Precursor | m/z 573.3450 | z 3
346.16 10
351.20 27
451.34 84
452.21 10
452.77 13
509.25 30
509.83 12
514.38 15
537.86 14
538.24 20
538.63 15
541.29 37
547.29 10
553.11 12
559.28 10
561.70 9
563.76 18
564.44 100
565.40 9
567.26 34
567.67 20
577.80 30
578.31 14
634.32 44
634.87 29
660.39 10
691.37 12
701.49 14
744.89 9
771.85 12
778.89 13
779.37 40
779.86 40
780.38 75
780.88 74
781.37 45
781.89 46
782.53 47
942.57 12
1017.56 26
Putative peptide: [+304.2071]-DRDAAALHIK[+304.2071]
Confidence: 99%
Modified residues: a TMTpro tag on the N-terminus and a TMTpro tag on K10
Elemental formula: C63[13C]14H130N18[15N]4O21
Error: -0.0 ppm
From protein: NAD-dependent glyceraldehyde-3-phosphate dehydrogenase (KY5_7208, A0A291QL37)
Species: Streptomyces formicae
Neutral mass: 1717.013 Da
Order taken from the database: D1-D3
Fragment ions: [(346.16, "b(3)²⁺"), (451.34, "y(1)"), (452.21, "y(1)+i"), (452.77, "b(6)²⁺"), (509.25, "b(7)²⁺"), (514.38, "y(7)²⁺"), (559.28, "b(2)-NH3"), (564.44, "y(2)"), (565.40, "y(2)+i"), (567.67, "precursor-H2O³⁺"), (577.80, "b(8)²⁺"), (634.32, "b(9)²⁺"), (691.37, "b(3)"), (701.49, "y(3)"), (1017.56, "b(7)")]

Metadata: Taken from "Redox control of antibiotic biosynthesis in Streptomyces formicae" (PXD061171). Sample from Streptomyces formicae. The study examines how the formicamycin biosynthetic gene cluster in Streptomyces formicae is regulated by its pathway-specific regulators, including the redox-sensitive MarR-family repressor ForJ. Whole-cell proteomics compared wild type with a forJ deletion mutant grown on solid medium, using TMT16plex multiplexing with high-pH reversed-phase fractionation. Recorded for this sample: material: whole-cell biomass; medium: SFM agar; time: 5 days growth. enzyme=trypsin. MS instrument: Orbitrap Eclipse | fragmentation: CID. Fragment tolerance: 0.5 m/z.